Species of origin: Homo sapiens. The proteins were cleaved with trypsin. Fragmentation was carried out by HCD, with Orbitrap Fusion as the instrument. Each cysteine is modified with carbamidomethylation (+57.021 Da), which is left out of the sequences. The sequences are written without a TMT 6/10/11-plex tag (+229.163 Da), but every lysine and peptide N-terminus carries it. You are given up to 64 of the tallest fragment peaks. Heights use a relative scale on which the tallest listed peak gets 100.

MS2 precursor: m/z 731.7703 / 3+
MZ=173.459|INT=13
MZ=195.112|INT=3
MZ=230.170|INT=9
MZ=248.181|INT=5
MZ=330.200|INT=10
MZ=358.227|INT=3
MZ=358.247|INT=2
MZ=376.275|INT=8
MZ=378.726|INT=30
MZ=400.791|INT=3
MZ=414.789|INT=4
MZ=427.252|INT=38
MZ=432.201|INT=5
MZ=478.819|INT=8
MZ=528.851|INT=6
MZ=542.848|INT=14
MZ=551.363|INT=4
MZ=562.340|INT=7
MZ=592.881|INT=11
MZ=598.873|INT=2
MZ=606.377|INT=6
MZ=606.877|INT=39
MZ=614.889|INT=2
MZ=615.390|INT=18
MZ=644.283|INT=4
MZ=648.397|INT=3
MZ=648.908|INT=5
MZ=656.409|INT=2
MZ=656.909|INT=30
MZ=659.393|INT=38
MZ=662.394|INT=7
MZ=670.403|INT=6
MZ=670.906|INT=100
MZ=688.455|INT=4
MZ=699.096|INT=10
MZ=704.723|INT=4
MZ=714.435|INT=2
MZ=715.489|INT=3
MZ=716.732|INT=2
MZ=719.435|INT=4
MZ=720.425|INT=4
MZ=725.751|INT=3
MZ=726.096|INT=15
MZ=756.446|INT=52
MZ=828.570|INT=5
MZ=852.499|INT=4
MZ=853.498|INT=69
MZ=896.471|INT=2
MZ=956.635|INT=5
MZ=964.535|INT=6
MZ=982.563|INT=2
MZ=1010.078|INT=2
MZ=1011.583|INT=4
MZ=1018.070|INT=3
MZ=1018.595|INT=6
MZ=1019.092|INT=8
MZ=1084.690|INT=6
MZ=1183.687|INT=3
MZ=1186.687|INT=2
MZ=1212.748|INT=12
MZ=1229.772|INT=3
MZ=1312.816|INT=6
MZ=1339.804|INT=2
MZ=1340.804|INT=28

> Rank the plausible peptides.
QKIQQQQPPPGEK
Confidence in the match: 99%

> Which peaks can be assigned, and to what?
195.112 (int. PP); 230.170 (cleaved tag); 330.200 (y4++); 358.227 (b1); 358.247 (b2++); 376.275 (y1); 378.726 (y5++); 414.789 (b3++); 427.252 (y6++); 478.819 (b4++); 542.848 (b5++); 562.340 (y3); 606.877 (b6++); 659.393 (y4); 662.394 (b7-NH3++); 670.906 (b7++); 715.489 (b2); 719.435 (b8++); 726.096 (p-NH3+++); 756.446 (y5); 828.570 (b3); 853.498 (y6); 956.635 (b4); 964.535 (y7-NH3); 1084.690 (b5); 1212.748 (b6); 1312.816 (a7); 1340.804 (b7)